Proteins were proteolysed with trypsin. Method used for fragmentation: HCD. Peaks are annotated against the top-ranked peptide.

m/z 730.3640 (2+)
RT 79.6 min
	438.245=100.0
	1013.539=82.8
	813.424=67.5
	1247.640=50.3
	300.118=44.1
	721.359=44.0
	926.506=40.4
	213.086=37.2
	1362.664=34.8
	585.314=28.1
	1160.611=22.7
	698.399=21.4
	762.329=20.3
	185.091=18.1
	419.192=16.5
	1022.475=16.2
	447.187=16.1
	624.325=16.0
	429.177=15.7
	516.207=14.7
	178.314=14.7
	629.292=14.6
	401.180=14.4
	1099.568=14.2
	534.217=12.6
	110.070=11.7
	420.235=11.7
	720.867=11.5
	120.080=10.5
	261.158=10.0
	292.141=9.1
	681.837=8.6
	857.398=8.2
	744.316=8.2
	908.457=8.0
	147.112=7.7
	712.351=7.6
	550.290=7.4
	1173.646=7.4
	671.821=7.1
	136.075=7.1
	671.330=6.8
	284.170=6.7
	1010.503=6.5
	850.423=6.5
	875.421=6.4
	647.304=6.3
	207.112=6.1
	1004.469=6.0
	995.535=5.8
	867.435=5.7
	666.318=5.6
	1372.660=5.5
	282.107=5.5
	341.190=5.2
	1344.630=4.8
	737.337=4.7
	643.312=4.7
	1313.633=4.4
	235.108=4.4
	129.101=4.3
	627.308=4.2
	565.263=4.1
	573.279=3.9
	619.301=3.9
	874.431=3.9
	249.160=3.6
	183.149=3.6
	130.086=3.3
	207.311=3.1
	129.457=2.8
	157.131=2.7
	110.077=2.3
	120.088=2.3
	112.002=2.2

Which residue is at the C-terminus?
K = lysine.

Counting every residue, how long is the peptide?
13 residues long.

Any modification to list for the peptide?
None.

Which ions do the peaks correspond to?
110.07 -> imm. H | 120.08 -> imm. F | 129.10 -> y1-H2O | 130.09 -> y1-NH3 | 147.11 -> y1 | 185.09 -> a2 | 207.11 -> internal-SF-CO | 213.09 -> b2 | 235.11 -> internal-SF | 261.16 -> internal-LF | 282.11 -> b3-H2O | 284.17 -> y2 | 292.14 -> internal-PGH | 300.12 -> b3 | 341.19 -> y3 | 419.19 -> a4 | 420.24 -> y4-H2O | 429.18 -> b4-H2O | 438.25 -> y4 | 447.19 -> b4 | 516.21 -> b5-H2O | 534.22 -> b5 | 585.31 -> y5 | 624.33 -> y11++ | 629.29 -> b6-H2O | 647.30 -> b6 | 681.84 -> y12++ | 698.40 -> y6 | 721.36 -> precursor-H2O++ | 744.32 -> b7-H2O | 762.33 -> b7 | 813.42 -> y7 | 857.40 -> b8-H2O | 875.42 -> b8 | 926.51 -> y8 | 995.54 -> y9-H2O | 1004.47 -> b9-H2O | 1013.54 -> y9 | 1022.48 -> b9 | 1160.61 -> y10 | 1247.64 -> y11 | 1313.63 -> b12 | 1362.66 -> y12

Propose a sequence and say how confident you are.
  PDSFSIDLFPGHK (confidence 99%)

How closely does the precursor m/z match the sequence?
The mass error is -0.6 ppm, as the calculated m/z is 730.3644.

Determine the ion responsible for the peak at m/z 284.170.
The identity of the m/z 284.170 peak is y2: the last 2 residues (HK), charge 1+.